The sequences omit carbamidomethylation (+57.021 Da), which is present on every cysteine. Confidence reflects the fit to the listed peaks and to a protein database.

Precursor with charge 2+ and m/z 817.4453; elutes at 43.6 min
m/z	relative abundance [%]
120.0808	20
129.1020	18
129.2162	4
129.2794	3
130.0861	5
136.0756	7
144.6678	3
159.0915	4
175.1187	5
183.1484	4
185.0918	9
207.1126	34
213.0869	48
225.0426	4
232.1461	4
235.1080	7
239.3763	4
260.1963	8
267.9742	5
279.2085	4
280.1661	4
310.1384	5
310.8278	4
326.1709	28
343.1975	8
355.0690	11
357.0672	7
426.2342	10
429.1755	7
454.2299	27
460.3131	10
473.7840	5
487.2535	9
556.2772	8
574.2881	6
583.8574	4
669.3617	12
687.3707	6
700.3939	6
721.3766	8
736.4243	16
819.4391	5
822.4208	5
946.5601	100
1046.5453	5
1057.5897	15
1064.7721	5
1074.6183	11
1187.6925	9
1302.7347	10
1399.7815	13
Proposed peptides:
1. SFPDLQPIFESILK: secure, 99%
Calculated monoisotopic mass: 1632.8763 Da | Precursor error: -0.2 ppm | Intensity explained: 74% | Neutral mass: 1632.876 Da
Peak annotations: 260.1963 (y_2), 460.3131 (y_4), 736.4243 (y_6), 946.5601 (y_8), 473.7840 (y_8^2), 1074.6183 (y_9), 1187.6925 (y_10), 1302.7347 (y_11), 1399.7815 (y_12), 700.3939 (y_12^2), 235.1080 (b_2), 129.1020 (y_1-H2O), 130.0861 (y_1-NH3), 1057.5897 (y_9-NH3), 429.1755 (b_4-H2O), 207.1126 (a_2), 185.0918 (PD-CO internal), 213.0869 (PD internal), 326.1709 (PDL internal), 454.2299 (PDLQ internal), 487.2535 (PIFE internal), 574.2881 (PIFES internal), 687.3707 (PIFESI internal), 120.0808 (imm. F)

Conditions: Digestion: trypsin. Spectrometer: Orbitrap Fusion.